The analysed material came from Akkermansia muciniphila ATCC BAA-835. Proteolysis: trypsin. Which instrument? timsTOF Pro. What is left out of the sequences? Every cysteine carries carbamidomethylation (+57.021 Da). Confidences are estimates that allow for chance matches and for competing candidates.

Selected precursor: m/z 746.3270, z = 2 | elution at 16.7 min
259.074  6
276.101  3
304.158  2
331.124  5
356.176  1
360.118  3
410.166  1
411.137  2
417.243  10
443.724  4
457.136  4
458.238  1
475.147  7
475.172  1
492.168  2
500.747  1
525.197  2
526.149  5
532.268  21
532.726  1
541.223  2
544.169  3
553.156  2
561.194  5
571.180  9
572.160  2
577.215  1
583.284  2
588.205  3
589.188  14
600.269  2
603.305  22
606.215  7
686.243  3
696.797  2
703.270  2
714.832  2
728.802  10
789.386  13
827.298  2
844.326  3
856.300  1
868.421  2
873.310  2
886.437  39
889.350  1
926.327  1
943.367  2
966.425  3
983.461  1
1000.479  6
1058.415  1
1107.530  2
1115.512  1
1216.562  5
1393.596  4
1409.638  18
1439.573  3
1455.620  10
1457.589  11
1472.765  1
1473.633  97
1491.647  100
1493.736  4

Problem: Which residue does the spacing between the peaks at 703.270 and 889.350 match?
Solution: The match is tryptophan (W): gap 186.080, residue mass 186.079.

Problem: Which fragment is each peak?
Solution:
304.16  y2
417.24  y3
532.27  y4
603.31  y5
789.39  y6
886.44  y7
443.72  y7^2
1000.48  y8
500.75  y8^2
1115.51  y9
1216.56  y10
276.10  b2
492.17  b4
606.22  b5
703.27  b6
889.35  b7
868.42  y7-18
983.46  y8-17
600.27  y10-17^2
259.07  b2-17
360.12  b3-17
475.15  b4-17
588.21  b5-18
589.19  b5-17
686.24  b6-17
943.37  b8-17
1491.65  prec
331.12  TDN internal
583.28  PWADI internal

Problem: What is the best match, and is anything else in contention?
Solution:
  QM(+15.99)TDNPWADIER, 0.99